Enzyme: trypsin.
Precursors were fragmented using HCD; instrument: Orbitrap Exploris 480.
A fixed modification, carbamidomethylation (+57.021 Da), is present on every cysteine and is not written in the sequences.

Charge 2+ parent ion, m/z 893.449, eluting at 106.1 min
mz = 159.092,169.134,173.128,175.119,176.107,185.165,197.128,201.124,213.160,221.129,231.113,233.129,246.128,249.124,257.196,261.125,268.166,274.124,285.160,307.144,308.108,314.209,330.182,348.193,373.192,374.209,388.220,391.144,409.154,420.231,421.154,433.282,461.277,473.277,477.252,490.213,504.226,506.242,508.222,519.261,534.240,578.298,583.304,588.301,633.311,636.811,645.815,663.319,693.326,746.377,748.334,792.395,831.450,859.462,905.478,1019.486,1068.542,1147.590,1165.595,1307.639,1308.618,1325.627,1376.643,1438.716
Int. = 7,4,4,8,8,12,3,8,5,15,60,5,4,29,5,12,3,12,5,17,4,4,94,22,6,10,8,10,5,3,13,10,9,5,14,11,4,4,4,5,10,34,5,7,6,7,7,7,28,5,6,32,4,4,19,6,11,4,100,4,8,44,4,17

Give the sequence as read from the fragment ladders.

The precursor at m/z 893.449, charge 2+, has a neutral mass of 1784.883 Da.

y series, read from the C-terminus, beginning at water plus a proton (19.018):
y2 307.144: +288.126 = a gap that could be C(+57.02) + K
y3 420.231: +113.087 = L/I
y4 477.252: +57.021 = G
y5 578.298: +101.046 = T
y6 693.326: +115.028 = D
y7 792.395: +99.069 = V
y8 905.478: +113.083 = L/I
y9 1068.542: +163.064 = Y
y10 1165.595: +97.053 = P
y11 1325.627: +160.032 = C(+57.02)
y12 1438.716: +113.089 = L/I
Spacing between the final y ion and MH+: 347.17 = an unresolved gap

b series, N-terminal end first, starting from the mass of a proton (1.007):
b2 249.124: +248.117 = a gap that could be F + T
b3 348.193: +99.069 = V
b4 461.277: +113.084 = L/I

So far the sequence reads [248.117]VLCPYLVDTGL[288.126], with masses in place of the unread parts. L is written for L/I.

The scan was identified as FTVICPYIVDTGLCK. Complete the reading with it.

- FT: calculated 248.116, observed 248.117
- C[Carbamidomethyl]K: calculated 288.126, observed 288.126
Whole peptide: calculated 1784.884 Da, measured 1784.883.

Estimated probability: 99%
Annotated peaks:
173.128 → internal-TV-CO
185.165 → internal-VI-CO
201.124 → internal-TV
213.160 → internal-VI
221.129 → a2
231.113 → b2-H2O
233.129 → internal-PY-CO
246.128 → internal-IC-CO
249.124 → b2
261.125 → internal-PY
274.124 → internal-IC
307.144 → y2
314.209 → internal-TVI
330.182 → b3-H2O
348.193 → b3
373.192 → internal-VIC
374.209 → internal-PYI
420.231 → y3
421.154 → internal-CPY
433.282 → a4
461.277 → b4
473.277 → internal-PYIV
477.252 → y4
534.240 → internal-ICPY
578.298 → y5
583.304 → y10^2+
588.301 → internal-PYIVD
663.319 → y11^2+
693.326 → y6
792.395 → y7
905.478 → y8
1068.542 → y9
1147.590 → y10-H2O
1165.595 → y10
1325.627 → y11
1438.716 → y12